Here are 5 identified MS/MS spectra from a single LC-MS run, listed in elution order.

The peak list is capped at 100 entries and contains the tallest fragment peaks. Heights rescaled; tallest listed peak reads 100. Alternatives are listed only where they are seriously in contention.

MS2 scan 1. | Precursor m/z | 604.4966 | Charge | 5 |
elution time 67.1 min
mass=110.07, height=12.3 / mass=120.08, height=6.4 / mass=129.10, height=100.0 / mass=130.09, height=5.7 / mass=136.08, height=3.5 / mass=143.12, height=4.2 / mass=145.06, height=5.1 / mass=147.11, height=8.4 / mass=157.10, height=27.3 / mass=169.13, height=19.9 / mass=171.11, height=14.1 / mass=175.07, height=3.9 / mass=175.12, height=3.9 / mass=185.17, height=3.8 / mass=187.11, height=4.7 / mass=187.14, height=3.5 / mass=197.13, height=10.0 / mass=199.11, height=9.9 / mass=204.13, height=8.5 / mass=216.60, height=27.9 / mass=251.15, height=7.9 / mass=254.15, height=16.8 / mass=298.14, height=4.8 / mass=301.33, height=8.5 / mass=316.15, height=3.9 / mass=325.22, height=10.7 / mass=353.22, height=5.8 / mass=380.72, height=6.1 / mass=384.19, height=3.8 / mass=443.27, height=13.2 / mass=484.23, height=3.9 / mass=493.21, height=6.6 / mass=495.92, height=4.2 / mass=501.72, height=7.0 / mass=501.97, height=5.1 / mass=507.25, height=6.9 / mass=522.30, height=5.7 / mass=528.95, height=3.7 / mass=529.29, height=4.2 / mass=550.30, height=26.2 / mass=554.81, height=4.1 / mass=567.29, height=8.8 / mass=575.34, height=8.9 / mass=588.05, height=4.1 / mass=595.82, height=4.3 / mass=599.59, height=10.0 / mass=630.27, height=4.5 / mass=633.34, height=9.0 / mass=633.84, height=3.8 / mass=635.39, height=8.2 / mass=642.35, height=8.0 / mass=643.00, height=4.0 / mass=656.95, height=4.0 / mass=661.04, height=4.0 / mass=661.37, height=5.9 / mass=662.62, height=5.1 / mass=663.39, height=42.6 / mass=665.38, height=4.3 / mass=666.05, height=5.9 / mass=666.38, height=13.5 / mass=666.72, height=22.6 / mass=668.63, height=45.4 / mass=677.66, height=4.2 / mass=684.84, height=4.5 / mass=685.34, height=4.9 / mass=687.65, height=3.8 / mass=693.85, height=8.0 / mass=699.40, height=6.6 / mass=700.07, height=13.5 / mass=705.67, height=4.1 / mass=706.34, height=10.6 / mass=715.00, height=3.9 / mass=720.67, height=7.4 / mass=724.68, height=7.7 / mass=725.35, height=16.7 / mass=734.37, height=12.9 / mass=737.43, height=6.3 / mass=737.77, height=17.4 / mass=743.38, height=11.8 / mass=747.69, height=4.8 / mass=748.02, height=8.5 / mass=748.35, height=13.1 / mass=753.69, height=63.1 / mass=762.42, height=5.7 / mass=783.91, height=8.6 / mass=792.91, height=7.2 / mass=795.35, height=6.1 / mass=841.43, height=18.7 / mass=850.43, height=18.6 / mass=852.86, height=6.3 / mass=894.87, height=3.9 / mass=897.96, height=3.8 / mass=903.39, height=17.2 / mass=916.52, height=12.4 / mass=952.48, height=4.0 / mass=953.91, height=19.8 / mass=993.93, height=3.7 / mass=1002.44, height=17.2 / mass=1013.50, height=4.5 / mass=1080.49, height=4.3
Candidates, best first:
  HLEGLLPVGVPTTDTQRTEDTQHCGEGK	0.99
PTMs: none
Precursor error: -1.5 ppm
Explained intensity: 39%
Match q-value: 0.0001
Organism: Mus musculus
Peak identities:
110.07: imm. H
129.10: y1-H2O
130.09: y1-NH3
147.11: y1
187.11: y2-NH3
204.13: y2
251.15: b2
254.15: int. PVG
316.15: y3-NH3
353.22: int. PVGV
380.72: b7^2
493.21: y5
522.30: a5
550.30: b5
630.27: y6
635.39: a6
663.39: b6
668.63: y18^3
795.35: y14^2
852.86: y15^2
894.87: y16-NH3^2
903.39: y16^2
916.52: b9
953.91: y17^2
993.93: y18-NH3^2
1002.44: y18^2
1080.49: y20^2

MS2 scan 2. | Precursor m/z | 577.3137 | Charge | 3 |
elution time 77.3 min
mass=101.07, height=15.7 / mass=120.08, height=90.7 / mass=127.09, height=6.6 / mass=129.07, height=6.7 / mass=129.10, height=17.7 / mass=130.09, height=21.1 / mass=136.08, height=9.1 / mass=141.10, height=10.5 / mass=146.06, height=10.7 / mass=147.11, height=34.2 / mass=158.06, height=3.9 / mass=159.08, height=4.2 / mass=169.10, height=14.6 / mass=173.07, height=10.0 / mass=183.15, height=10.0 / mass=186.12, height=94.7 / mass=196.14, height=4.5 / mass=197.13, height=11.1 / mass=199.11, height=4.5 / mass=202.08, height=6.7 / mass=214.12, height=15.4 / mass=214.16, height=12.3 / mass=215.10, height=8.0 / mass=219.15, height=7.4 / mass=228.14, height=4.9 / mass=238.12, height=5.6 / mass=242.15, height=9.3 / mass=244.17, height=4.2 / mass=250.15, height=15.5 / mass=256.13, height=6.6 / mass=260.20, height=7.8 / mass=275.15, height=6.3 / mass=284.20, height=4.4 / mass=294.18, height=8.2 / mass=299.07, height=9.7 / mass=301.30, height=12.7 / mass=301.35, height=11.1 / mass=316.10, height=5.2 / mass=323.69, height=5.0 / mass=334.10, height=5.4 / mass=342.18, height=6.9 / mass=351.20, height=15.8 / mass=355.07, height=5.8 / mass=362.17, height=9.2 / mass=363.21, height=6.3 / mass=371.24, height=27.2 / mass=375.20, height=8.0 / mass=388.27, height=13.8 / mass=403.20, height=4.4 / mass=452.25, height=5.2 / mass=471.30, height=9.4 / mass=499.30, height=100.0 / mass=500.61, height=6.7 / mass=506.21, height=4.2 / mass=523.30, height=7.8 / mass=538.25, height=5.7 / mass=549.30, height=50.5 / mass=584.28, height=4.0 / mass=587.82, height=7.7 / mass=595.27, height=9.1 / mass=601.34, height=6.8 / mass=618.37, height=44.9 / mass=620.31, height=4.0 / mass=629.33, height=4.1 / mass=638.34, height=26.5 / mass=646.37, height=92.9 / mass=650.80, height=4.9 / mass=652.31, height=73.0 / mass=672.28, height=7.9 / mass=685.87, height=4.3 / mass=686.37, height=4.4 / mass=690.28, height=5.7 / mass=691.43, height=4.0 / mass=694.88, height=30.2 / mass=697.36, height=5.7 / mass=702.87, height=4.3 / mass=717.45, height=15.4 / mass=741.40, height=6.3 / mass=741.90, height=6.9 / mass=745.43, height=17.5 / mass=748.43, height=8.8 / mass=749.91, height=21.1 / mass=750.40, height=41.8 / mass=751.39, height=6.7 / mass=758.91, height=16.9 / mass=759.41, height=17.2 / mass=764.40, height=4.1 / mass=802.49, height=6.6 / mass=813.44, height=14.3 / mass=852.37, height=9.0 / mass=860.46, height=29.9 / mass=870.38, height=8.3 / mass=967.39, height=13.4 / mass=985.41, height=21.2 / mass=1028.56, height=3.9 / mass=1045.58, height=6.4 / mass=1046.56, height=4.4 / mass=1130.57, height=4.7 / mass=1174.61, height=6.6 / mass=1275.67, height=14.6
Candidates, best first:
  NVQLTENEIRGLCLK	0.99
PTMs: none
Precursor error: +0.0 ppm
Explained intensity: 30%
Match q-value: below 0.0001
Organism: Mus musculus
Peak identities:
101.07: imm. Q
129.10: y1-H2O
130.09: y1-NH3
147.11: y1
186.12: a2
214.12: b2
260.20: y2
342.18: b3
363.21: y3
523.30: y9^2
587.82: y10^2
629.33: y11-H2O^2
638.34: y11^2
685.87: y12-H2O^2
686.37: y12-NH3^2
694.88: y12^2
749.91: y13-H2O^2
750.40: y13-NH3^2
758.91: y13^2
759.41: y13^2 isotope
802.49: y7
1028.56: y9-NH3
1045.58: y9
1174.61: y10
1275.67: y11

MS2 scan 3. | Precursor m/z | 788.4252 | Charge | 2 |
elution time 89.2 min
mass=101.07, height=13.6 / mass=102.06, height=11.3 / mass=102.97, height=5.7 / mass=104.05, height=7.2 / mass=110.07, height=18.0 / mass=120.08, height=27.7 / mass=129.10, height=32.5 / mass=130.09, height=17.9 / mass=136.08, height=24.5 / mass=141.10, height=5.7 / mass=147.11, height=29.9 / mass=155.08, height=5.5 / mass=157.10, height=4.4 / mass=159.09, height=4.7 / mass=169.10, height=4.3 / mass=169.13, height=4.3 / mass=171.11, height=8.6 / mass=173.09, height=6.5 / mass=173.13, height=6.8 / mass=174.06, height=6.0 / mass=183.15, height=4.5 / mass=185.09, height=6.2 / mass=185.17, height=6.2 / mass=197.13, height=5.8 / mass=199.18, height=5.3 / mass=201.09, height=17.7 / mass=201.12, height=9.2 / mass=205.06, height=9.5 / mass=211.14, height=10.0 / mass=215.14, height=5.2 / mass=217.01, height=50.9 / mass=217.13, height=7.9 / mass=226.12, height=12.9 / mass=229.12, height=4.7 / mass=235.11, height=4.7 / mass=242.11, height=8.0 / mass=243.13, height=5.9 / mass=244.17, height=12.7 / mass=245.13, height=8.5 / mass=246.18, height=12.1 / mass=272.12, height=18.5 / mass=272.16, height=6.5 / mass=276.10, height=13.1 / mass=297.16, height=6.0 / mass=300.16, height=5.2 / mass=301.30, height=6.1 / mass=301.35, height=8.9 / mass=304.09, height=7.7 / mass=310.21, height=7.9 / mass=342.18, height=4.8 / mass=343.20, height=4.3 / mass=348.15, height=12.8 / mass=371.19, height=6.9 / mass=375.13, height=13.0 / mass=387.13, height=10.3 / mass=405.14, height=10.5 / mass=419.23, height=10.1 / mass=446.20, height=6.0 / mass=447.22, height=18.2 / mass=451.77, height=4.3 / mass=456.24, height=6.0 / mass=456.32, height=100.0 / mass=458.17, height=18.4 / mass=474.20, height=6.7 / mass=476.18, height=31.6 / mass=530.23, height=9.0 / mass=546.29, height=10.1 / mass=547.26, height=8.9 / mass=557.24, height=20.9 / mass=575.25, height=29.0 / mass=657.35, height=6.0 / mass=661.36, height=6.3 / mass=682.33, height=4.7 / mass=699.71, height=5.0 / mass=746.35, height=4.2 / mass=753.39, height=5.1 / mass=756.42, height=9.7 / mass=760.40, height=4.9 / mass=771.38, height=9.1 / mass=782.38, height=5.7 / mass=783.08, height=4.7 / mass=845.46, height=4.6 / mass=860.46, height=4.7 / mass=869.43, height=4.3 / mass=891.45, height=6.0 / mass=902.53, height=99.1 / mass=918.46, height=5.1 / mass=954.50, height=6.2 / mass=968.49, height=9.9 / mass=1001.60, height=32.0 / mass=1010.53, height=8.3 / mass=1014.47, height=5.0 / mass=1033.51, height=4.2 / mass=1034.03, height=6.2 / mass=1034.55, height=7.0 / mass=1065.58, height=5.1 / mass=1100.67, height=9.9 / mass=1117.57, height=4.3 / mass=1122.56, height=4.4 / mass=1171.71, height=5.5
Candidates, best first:
  TCAEAVVPSYVPIVK	0.99
PTMs: none
Precursor error: -1.2 ppm
Explained intensity: 59%
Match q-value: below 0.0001
Organism: Mus musculus
Peak identities:
102.06: imm. E
129.10: y1-H2O
130.09: y1-NH3
136.08: imm. Y
147.11: y1
157.10: int. PS-CO
169.13: int. VP-CO
171.11: int. AV
173.09: int. AE-CO
183.15: int. PI-CO
185.09: int. PS
197.13: int. VP
201.09: int. AE
205.06: b2
211.14: int. PI
246.18: y2
272.12: int. AEA
276.10: b3
300.16: int. EAV
304.09: int. CAE
310.21: int. VPI
348.15: int. PSY
371.19: int. AEAV
375.13: int. CAEA
387.13: b4-H2O
405.14: b4
447.22: int. VPSY
451.77: y8^2
456.32: y4
458.17: b5-H2O
476.18: b5
547.26: a6
557.24: b6-H2O
575.25: b6
902.53: y8
1001.60: y9
1100.67: y10
1171.71: y11

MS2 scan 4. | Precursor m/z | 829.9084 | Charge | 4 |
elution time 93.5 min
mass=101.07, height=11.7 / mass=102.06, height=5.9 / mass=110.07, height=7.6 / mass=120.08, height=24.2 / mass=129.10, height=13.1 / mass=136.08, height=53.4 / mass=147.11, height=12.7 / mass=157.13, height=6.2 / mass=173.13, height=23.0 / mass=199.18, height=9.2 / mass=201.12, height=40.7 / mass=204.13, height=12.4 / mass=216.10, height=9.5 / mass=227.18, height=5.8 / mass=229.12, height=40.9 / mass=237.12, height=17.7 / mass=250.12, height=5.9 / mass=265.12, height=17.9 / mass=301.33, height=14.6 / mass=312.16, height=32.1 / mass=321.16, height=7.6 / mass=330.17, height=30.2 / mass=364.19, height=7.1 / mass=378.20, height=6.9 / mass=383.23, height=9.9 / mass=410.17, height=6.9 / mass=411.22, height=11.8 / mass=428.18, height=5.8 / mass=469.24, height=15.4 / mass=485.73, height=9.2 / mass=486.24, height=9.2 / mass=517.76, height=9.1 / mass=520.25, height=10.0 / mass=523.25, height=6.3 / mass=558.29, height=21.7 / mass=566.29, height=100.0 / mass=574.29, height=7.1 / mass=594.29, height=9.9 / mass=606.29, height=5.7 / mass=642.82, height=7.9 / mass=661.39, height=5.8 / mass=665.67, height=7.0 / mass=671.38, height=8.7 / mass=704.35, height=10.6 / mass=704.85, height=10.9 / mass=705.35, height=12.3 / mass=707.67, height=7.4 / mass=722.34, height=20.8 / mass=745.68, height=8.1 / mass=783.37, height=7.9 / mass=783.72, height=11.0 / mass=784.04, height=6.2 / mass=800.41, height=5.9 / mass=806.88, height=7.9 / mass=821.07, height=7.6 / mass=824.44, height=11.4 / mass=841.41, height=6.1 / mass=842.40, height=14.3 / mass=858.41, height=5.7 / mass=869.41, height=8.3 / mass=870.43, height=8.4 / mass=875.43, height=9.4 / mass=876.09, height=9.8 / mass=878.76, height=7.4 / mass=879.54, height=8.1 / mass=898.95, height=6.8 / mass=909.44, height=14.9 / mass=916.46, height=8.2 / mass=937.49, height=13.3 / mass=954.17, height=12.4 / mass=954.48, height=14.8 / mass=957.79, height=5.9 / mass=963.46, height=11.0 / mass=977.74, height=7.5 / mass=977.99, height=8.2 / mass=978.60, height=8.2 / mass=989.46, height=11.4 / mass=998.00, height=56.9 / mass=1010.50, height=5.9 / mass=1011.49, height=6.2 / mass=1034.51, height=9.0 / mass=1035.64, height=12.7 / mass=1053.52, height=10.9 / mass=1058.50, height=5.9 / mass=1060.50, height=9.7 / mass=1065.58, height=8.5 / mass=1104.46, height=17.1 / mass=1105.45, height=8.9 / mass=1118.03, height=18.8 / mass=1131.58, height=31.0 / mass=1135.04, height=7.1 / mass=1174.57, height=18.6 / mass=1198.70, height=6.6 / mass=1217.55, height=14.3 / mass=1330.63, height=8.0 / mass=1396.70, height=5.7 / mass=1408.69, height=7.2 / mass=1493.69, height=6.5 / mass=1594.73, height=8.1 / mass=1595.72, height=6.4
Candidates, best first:
  VETVYTYLLDGESRLVCEDPPHELPQEGK	0.99
PTMs: none
Precursor error: +2.3 ppm
Explained intensity: 50%
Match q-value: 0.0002
Peak identities:
101.07: imm. Q
102.06: imm. E
110.07: imm. H
129.10: y1-H2O
136.08: imm. Y
147.11: y1
199.18: int. LL-CO
201.12: a2
204.13: y2
227.18: int. LL
229.12: b2
237.12: int. YT-CO
265.12: int. YT
312.16: b3-H2O
330.17: b3
364.19: int. TVY
378.20: int. TYL
410.17: int. YTY-H2O
411.22: b4-H2O
428.18: int. YTY
469.24: y8^2
517.76: y9^2
558.29: y5
566.29: y10^2
574.29: b5-H2O
671.38: y6
745.68: y20^3
783.37: y21^3
800.41: y7
821.07: y22^3
875.43: y23^3
963.46: y25^3
1034.51: y9
1060.50: y19^2
1118.03: y20^2
1131.58: y10
1174.57: y21^2

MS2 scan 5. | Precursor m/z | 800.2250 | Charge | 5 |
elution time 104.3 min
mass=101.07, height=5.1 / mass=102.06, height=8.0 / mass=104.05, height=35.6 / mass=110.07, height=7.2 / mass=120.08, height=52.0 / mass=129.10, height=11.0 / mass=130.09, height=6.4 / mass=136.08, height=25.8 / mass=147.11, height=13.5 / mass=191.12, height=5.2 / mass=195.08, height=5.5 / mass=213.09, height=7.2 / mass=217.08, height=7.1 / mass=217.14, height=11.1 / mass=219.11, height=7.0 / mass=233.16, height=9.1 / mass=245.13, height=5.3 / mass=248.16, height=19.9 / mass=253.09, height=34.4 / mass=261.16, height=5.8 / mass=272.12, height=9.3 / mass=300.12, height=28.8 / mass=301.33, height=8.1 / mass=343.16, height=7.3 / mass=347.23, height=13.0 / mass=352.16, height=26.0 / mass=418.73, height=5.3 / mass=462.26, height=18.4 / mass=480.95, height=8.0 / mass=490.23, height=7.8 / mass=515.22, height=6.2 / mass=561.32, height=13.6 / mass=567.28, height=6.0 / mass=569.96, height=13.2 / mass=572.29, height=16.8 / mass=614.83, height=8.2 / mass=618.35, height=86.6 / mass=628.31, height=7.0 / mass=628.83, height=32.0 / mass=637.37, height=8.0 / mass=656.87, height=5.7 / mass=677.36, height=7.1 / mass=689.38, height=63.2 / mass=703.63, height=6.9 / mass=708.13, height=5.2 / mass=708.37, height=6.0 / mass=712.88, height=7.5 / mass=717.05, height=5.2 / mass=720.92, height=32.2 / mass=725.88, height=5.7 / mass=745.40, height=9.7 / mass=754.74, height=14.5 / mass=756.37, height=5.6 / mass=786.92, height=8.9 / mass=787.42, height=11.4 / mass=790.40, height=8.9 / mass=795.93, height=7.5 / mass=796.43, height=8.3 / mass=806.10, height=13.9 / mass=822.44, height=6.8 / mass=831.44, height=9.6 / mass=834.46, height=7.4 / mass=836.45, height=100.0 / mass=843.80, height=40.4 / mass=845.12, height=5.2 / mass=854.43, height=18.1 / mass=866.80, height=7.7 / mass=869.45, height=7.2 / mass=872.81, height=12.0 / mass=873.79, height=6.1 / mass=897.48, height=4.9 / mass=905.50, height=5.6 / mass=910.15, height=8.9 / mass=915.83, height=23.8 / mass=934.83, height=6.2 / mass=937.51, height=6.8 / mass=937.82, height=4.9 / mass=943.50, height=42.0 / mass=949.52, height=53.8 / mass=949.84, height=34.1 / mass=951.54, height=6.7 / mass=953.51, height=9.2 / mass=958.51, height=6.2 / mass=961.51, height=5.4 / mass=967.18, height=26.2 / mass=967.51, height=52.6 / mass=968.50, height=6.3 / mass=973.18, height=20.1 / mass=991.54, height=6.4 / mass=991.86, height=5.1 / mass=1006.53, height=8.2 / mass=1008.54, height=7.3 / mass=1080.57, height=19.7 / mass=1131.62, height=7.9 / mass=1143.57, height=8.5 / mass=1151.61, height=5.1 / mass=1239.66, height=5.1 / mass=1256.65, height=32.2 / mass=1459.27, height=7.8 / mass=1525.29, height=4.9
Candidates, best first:
  DHVYLQLHHLPPEQLATRLPGISETAMIFAGVDVTK	0.99
PTMs: none
Precursor error: -1.1 ppm
Explained intensity: 63%
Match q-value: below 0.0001
Organism: Mus musculus
Peak identities:
101.07: imm. Q
102.06: imm. E
104.05: imm. M
110.07: imm. H
120.08: imm. F
129.10: y1-H2O
130.09: y1-NH3
136.08: imm. Y
147.11: y1
191.12: int. FA-CO
217.08: int. SE
217.14: int. MI-CO
219.11: int. FA
233.16: int. IF-CO
245.13: int. MI
248.16: y2
253.09: b2
261.16: int. IF
272.12: int. GVD
343.16: int. AGVD
347.23: y3
352.16: b3
418.73: y8^2
462.26: y4
515.22: b4
561.32: y5
569.96: b14^3
572.29: b9^2
618.35: y6
628.31: b5
628.83: b10^2
677.36: b11^2
689.38: y7
717.05: b18^3
725.88: b12^2
754.74: b19^3
756.37: b6
790.40: b13^2
806.10: b21^3
836.45: y8
843.80: b22^3
854.43: b14^2
869.45: b7
872.81: b23^3
915.83: b24^3
973.18: b26^3
1080.57: y10
1131.62: b19^2
1143.57: b9
1151.61: y11
1256.65: b10
1459.27: b26^2

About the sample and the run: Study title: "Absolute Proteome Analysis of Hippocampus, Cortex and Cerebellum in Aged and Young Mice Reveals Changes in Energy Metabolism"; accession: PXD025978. The sample was obtained from Mus musculus. Experimental condition: strain: C57BL/10J; extract: SDS lysate, MED FASP LysC and trypsin digest. Digested with trypsin. Spectra were acquired by HCD fragmentation; the instrument was Q Exactive HF.